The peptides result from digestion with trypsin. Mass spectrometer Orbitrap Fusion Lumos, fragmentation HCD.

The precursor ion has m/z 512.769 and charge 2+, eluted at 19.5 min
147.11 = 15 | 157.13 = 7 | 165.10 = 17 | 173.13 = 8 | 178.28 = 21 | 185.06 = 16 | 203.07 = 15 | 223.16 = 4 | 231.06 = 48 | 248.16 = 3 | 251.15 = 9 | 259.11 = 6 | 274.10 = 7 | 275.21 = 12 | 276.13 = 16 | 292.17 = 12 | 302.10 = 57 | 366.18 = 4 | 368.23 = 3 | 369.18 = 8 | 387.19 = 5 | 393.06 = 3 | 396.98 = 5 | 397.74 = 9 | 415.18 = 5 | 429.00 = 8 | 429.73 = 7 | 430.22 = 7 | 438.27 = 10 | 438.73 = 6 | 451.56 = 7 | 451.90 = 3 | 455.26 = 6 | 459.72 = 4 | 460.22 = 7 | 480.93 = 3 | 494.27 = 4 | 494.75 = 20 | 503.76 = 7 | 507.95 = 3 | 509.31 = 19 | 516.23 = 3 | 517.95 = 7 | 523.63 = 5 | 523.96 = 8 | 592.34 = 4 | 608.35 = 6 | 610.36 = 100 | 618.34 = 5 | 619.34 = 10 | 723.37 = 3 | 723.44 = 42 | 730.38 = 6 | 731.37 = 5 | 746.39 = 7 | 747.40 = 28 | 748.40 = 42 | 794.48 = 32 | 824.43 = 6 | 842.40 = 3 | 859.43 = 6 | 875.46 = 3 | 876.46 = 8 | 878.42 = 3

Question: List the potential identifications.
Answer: DDAITAYKK (confidence 99%)

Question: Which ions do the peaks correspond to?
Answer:
ion	m/z
y1	147.11
a2	203.07
b2	231.06
a3	274.10
y2	275.21
internal YK	292.17
b3	302.10
a4	387.19
y7²⁺	397.74
b4	415.18
y3	438.27
y8²⁺	455.26
prec-H2O²⁺	503.76
y4	509.31
b5	516.23
y5-H2O	592.34
y5	610.36
y6	723.44
y7	794.48
b8	878.42

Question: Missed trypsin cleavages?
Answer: 1: after K8.

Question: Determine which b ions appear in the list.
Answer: b2, b3, b4, b5 and b8.